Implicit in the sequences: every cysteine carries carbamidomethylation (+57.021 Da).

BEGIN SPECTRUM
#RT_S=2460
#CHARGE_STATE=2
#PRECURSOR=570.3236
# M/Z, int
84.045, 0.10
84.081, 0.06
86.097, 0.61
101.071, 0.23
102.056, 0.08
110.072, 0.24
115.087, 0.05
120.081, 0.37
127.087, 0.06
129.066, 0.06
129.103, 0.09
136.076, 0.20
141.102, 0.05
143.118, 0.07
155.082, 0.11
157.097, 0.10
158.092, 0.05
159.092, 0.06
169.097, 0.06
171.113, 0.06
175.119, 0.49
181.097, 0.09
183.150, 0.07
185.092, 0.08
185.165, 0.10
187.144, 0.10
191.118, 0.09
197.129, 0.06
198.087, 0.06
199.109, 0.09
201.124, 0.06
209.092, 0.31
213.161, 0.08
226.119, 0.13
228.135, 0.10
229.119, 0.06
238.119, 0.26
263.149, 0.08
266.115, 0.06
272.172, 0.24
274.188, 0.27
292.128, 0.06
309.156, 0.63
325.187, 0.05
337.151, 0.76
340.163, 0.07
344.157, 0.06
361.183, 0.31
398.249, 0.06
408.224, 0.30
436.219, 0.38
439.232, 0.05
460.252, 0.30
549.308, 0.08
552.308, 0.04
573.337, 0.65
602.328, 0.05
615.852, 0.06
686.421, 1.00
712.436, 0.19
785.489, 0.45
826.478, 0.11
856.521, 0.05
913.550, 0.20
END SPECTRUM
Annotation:
175.12,y1 +R
361.18,y3 +GE
460.25,y4 +V
573.34,y5 +L
686.42,y6 +I
785.49,y7 +V
856.52,y8 +A
913.55,y9 +G
158.09,y1-NH3
344.16,y3-NH3
209.09,b2-H2O
266.12,b3-H2O
337.15,b4-H2O
436.22,b5-H2O
549.31,b6-H2O
102.06,a1
199.11,a2
101.07,internal-GA-CO
127.09,internal-PG-CO
129.07,internal-GA
129.10,internal-VG-CO
143.12,internal-AV-CO
155.08,internal-PG
157.10,internal-VG
171.11,internal-AV
185.17,internal-VI-CO
213.16,internal-VI
226.12,internal-PGA
228.14,internal-GAV
325.19,internal-PGAV
84.05,imm(E-H2O)
86.10,imm(L/I)
Candidate: EPGAVILVGER [high, 99%]
PTMs: none; Formula: C50H86N14O16; Explained intensity: 63%; Backbone bonds with an ion: 8 of 10; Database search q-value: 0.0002; From protein: NADH-quinone oxidoreductase (nuoG, Q0RRW2); Organism: Frankia alni; Neutral mass: 1138.633 Da

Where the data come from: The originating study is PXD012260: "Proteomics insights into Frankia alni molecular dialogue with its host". The specimen is from Frankia alni ACN14a. Conditions of this sample: strain: ACN14a. Digest: trypsin. Tandem mass spectra were obtained on Q Exactive.